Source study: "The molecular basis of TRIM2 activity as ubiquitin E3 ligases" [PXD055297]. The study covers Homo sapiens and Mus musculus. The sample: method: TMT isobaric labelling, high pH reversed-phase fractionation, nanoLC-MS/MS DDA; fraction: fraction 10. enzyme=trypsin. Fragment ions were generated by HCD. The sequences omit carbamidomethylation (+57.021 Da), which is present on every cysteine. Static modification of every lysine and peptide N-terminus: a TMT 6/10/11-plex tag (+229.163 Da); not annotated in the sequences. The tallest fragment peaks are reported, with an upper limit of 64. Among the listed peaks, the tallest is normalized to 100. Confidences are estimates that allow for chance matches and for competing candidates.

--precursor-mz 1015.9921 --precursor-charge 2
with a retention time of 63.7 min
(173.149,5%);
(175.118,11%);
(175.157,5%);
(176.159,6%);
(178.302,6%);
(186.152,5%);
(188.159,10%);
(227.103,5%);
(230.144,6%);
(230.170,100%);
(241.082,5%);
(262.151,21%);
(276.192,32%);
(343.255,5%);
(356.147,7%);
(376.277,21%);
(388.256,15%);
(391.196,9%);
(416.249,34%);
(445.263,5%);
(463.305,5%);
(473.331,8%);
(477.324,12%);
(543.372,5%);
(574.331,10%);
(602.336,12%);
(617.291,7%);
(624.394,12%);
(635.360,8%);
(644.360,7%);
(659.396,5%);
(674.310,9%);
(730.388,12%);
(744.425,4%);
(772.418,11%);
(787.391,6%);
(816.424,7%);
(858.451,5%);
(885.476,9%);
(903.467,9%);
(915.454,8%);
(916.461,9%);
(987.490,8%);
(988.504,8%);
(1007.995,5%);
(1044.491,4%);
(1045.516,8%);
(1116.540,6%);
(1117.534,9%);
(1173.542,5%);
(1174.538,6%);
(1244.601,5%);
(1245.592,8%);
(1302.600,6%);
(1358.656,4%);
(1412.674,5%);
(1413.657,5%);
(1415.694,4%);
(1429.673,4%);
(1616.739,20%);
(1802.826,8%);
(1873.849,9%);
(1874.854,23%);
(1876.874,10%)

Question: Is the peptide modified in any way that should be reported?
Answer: Negative.

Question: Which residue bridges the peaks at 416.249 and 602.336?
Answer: Observed 186.087, residue mass 186.079, matched to tryptophan (W).

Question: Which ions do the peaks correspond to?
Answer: 175.118: y1, 262.151: y2, 391.196: y3, 617.291: y5, 674.310: y6, 787.391: y7, 915.454: y8, 1044.491: y9, 1173.542: y10, 1429.673: y12, 416.249: b1, 602.336: b2, 730.388: b3, 858.451: b4, 987.490: b5, 1116.540: b6, 1244.601: b7, 388.256: a1, 574.331: a2, 356.147: int PEE, 230.170: tag ion, 916.461: y8+i, 1117.534: b6+i, 1174.538: y10+i

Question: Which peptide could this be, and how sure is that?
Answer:
1. WWQQEEQLGPEESR	near certain

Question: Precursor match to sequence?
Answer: Theoretical m/z 1015.9921; mass error 0.0 ppm.

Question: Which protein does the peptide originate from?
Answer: Secretogranin-1 (Chgb, P16014, Mus musculus), residues 481 to 494.